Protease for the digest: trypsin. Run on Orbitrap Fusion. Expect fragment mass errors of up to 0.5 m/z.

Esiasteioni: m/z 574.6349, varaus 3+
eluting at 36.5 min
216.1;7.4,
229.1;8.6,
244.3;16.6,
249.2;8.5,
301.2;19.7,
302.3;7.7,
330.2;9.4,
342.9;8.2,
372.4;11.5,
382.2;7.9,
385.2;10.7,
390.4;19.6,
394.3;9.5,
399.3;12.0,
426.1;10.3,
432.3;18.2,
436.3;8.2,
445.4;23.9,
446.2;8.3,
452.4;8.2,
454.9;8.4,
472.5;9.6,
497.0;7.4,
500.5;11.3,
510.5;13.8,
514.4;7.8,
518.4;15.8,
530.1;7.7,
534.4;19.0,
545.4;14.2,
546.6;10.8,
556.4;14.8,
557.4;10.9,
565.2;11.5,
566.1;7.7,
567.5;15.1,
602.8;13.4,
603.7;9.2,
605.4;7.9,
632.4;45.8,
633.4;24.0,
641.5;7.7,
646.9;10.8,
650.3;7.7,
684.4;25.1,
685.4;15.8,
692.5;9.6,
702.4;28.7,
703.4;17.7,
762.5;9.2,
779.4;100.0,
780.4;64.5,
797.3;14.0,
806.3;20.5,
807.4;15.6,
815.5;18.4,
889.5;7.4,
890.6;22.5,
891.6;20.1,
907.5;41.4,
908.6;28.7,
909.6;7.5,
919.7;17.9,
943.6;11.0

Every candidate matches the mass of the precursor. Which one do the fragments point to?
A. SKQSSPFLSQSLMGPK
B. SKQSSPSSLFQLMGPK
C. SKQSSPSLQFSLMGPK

Option C: SKQSSPSLQFSLMGPK. Matches among the b and y ions: 9 for A, 9 for B and 16 for C.

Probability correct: 0.99
Annotated peaks: y(2) at 244.3, y(3) at 301.2, y(4) at 432.3, y(5) at 545.4, y(6) at 632.4, y(7) at 779.4, y(7)++ at 390.4, y(8) at 907.5, b(7) at 702.4, b(8) at 815.5, b(9) at 943.6, b(9)++ at 472.5, y(7)-NH3 at 762.5, y(8)-H2O at 889.5, y(8)-NH3 at 890.6, b(7)-H2O at 684.4, b(8)-H2O++ at 399.3, y(6) M+1 at 633.4, y(7) M+1 at 780.4, y(8) M+1 at 908.6